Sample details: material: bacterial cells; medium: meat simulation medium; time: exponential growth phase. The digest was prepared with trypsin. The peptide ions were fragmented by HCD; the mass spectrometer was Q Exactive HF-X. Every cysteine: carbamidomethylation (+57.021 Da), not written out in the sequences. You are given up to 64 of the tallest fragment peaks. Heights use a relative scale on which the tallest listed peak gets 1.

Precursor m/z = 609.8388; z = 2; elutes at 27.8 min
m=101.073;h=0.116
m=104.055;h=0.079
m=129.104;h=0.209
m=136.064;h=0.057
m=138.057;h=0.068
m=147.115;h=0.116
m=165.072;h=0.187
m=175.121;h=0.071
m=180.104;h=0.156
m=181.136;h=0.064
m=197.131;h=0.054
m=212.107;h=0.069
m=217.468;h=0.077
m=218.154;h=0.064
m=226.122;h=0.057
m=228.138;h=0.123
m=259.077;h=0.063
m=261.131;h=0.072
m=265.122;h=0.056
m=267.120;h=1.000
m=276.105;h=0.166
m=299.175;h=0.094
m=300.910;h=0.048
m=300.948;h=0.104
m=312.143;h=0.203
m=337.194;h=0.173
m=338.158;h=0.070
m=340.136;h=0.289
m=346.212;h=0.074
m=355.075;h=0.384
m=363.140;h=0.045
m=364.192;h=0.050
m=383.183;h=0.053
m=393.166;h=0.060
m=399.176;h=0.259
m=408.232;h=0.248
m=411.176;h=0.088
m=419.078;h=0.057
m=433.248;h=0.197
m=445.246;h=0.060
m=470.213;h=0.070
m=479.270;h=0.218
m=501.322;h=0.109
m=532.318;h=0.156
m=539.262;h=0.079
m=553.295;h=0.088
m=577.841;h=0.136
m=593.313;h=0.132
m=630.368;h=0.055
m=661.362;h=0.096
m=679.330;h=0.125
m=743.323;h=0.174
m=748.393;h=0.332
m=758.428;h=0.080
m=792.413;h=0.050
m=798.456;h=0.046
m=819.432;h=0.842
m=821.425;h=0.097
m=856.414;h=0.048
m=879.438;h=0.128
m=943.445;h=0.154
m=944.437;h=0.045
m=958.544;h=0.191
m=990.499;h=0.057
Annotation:
147.115 → y1
501.322 → y4
630.368 → y5
758.428 → y6
958.544 → y8
553.295 → y9^2
261.131 → b2
129.104 → y1-H2O
197.131 → b2-CH4SO
577.841 → parent-CH4SO^2
101.073 → Q immonium
104.055 → M immonium
Interpretation: IM(ox)SLQEPTRK
P(correct): 90%
PTMs: oxidation on M2 | Molecular formula: C51H91N15O17S | Precursor mass error: +15.8 ppm | Explained intensity: 15% | Cleavages seen: 6 of 9 | From protein: Tryptophan--tRNA ligase (trpS, A0A1D2LWH5) | Protein positions: 184-193 | Organism: Brochothrix thermosphacta | Precursor neutral mass: 1217.663 Da
Likely also present: M(ox)QSIGM(ox)NSYR, charge 2, m/z 609.77; its peaks: y1 175.121, b2 276.105, b3 363.140, y4 539.262, y6 743.323, y7 856.414, y8 943.445